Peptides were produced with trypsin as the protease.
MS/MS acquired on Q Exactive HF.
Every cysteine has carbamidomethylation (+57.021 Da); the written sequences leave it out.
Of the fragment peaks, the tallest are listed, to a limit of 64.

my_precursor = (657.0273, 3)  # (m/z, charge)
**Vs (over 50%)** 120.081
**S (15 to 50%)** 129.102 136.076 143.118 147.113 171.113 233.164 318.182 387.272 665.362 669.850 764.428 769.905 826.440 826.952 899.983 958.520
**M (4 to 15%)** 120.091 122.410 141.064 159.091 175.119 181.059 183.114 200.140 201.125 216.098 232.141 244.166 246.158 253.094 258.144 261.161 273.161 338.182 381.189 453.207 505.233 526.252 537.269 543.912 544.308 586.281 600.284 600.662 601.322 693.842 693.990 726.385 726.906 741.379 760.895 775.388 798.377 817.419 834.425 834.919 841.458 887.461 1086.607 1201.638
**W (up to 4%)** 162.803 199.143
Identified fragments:
175.119 → y1
387.272 → y3
665.362 → y5
764.428 → y6
958.520 → y8
1086.607 → y9
1201.638 → y10
601.322 → y10^2
669.850 → y11^2
726.385 → y12^2
769.905 → y13^2
899.983 → y15^2
171.113 → b2
318.182 → b3
143.118 → a2
183.114 → int(IS-H2O)
201.125 → int(IS)
233.164 → int(LF-CO)
253.094 → int(HD)
261.161 → int(LF)
338.182 → int(SIH)
381.189 → int(HDK)
453.207 → int(SIHD)
120.081 → imm(F)
136.076 → imm(Y)
Candidate sequences:
1. GLFISIHDKGHVYDVIR (99%)
Mods: none | Molecular formula: C91H141N25O24 | Calculated monoisotopic mass: 1968.0581 Da | Mass error: +1.0 ppm | Neutral mass: 1968.060 Da